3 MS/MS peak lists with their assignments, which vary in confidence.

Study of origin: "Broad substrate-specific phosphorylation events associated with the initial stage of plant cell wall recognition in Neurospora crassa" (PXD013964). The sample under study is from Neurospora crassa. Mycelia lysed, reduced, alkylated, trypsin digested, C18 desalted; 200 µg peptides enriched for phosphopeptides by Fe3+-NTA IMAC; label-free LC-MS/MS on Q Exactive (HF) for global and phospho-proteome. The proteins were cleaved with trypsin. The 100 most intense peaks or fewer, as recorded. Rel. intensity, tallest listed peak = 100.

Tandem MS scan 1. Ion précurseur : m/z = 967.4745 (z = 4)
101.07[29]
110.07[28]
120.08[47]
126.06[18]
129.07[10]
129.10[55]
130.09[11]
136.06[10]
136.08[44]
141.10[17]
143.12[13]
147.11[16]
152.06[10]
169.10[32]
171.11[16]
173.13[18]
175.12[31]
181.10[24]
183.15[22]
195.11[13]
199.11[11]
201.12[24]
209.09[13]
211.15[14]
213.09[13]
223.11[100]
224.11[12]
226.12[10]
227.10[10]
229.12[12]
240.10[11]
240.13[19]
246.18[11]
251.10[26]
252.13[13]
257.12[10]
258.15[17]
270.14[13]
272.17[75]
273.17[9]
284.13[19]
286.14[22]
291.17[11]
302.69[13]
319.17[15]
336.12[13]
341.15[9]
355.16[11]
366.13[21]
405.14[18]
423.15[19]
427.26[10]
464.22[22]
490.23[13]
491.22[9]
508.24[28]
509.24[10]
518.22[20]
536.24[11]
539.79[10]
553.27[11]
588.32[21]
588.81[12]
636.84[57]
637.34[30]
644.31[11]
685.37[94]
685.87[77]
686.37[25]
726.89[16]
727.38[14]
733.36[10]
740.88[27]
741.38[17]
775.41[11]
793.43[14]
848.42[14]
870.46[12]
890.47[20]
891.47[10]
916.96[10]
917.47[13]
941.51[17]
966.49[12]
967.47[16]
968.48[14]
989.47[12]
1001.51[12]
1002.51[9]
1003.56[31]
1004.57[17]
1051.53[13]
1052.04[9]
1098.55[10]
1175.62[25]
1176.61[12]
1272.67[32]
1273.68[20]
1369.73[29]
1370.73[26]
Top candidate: SYDGLQPISGVLDHALPATPDAPT[+79.9663]PPPHALLNEEPR isolated at M+1 0.99
Precursor neutral mass: 3865.869 Da (M+1 peak)
Peak labels:
mz,ion
101.07,immonium Q
110.07,immonium H
136.08,immonium Y
141.10,internal-PA-CO
143.12,internal-GL-CO
169.10,internal-PA
171.11,internal-GL
173.13,internal-IS-CO
175.12,y1
181.10,internal-TP-H2O
183.15,internal-PI-CO
195.11,internal-PP
199.11,internal-TP
201.12,internal-IS
209.09,internal-EP-H2O
211.15,internal-PI
213.09,internal-PD
223.11,a2
224.11,a2 M+1
226.12,internal-QP
227.10,internal-EP
229.12,internal-LD
240.13,internal-ISG-H2O
251.10,b2
252.13,internal-PAT-H2O
258.15,internal-ISG
270.14,internal-PAT
272.17,y2
273.17,y2 M+1
284.13,internal-PDA
286.14,internal-DGL
336.12,internal-YDG
366.13,b3
405.14,b4-H2O
423.15,b4
508.24,a5
509.24,a5 M+1
518.22,b5-H2O
536.24,b5
539.79,y9^2+
553.27,internal-PATPDA
588.32,y10^2+
588.81,y10^2+ M+1
636.84,y11^2+
637.34,y11^2+ M+1
644.31,y5
685.37,y12^2+
685.87,y12^2+ M+1
686.37,y12^2+ M+2
726.89,y13-H3PO4^2+
727.38,y13-H3PO4^2+ M+1
733.36,b14-NH3^2+
775.41,y14-H3PO4^2+
870.46,y7
916.96,y17-H3PO4^2+
941.51,y8
1051.53,y20-H3PO4^2+
1052.04,y20-H3PO4^2+ M+1
1175.62,y10
1176.61,y10 M+1
1272.67,y11
1273.68,y11 M+1
1369.73,y12
1370.73,y12 M+1

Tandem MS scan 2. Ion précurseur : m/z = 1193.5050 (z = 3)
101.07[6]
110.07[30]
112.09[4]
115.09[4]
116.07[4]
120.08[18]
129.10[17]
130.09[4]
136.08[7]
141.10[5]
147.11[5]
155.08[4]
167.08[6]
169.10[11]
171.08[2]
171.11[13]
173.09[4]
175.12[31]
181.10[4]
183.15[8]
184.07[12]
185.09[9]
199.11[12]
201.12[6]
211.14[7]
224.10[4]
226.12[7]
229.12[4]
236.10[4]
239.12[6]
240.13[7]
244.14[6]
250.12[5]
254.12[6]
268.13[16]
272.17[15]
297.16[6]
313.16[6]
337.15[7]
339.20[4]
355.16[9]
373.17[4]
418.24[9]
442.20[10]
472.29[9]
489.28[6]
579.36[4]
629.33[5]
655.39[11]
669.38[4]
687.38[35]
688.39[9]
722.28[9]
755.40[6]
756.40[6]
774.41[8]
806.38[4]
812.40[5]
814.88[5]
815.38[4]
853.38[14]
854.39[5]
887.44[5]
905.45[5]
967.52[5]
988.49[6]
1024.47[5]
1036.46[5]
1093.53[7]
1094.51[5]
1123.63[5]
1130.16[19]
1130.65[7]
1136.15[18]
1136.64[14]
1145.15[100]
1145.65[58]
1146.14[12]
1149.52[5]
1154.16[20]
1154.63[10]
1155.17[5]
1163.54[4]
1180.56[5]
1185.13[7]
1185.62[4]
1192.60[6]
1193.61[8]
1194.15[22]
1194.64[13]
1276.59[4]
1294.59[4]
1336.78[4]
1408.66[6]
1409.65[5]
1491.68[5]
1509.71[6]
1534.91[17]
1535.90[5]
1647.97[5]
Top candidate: TPSSPSLNHDFFS[+79.9663]DMSTHTNNSSTMSPTAGSVR isolated at M+1 0.25; or TPSSPSLNHDFFSDMS[+79.9663]THTNNSSTMSPTAGSVR isolated at M+1 0.25; or TPSSPSLNHDFFSDMSTHT[+79.9663]NNSSTMSPTAGSVR isolated at M+1 0.20; or TPSSPSLNHDFFSDMST[+79.9663]HTNNSSTMSPTAGSVR isolated at M+1 0.10; or something else 0.20
These differ only in where the modification sits.
Precursor neutral mass: 3577.493 Da (M+1 peak)
Peak labels for the leading candidate:
mz,ion
110.07,immonium H
112.09,immonium R-NH3
120.08,immonium F
171.11,a2
175.12,y1
181.10,b2-H2O
199.11,b2
268.13,b3-H2O
355.16,b4-H2O
373.17,b4
418.24,y4
489.28,y5
669.38,y7-H2O
687.38,y7
688.39,y7 M+1
774.41,y8
814.88,y16-H2O^2+
815.38,y16-H2O^2+ M+1
887.44,y9-H2O
905.45,y9
988.49,y10-H2O
1036.46,b10
1093.53,y11
1163.54,y12-NH3
1180.56,y12
1276.59,y13-H2O
1294.59,y13
1408.66,y14
1409.65,y14 M+1
1491.68,y15-H2O
1509.71,y15

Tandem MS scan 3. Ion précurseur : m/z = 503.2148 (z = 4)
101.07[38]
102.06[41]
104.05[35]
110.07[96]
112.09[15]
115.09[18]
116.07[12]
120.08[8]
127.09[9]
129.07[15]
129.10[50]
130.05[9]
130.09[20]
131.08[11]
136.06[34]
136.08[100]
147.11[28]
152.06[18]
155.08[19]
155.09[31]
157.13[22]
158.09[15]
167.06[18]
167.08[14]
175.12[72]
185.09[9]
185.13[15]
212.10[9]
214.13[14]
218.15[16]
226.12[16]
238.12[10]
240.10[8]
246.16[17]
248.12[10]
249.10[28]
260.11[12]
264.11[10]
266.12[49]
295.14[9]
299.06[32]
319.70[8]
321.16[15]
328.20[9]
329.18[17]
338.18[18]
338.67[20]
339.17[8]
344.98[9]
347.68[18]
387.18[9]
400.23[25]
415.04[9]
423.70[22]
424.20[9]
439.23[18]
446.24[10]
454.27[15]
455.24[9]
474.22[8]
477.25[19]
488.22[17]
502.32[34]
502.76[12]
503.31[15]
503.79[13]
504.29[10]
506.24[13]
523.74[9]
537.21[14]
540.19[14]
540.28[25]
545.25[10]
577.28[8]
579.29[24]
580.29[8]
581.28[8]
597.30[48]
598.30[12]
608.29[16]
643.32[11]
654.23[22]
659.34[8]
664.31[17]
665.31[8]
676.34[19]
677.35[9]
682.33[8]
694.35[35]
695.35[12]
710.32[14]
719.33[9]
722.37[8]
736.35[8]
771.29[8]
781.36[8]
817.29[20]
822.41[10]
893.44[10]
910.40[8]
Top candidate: HQPSRGS[+79.9663]NEAEQMMQAK isolated at M+1 0.75; or HQPS[+79.9663]RGSNEAEQMMQAK isolated at M+1 0.20
These differ only in where the modification sits.
Precursor neutral mass: 2008.830 Da (M+1 peak)
Peak labels for the leading candidate:
mz,ion
101.07,immonium Q
102.06,immonium E
104.05,immonium M
110.07,immonium H
112.09,immonium R-NH3
129.10,y1-H2O
130.09,y1-NH3
147.11,y1
218.15,y2
248.12,b2-H2O
249.10,b2-NH3
266.12,b2
328.20,y3-H2O
329.18,y3-NH3
423.70,b8-H3PO4^2+
424.20,b8-H3PO4^2+ M+1
477.25,y4
488.22,b9-H3PO4^2+
523.74,b10-H3PO4^2+
537.21,b9^2+
608.29,y5
736.35,y6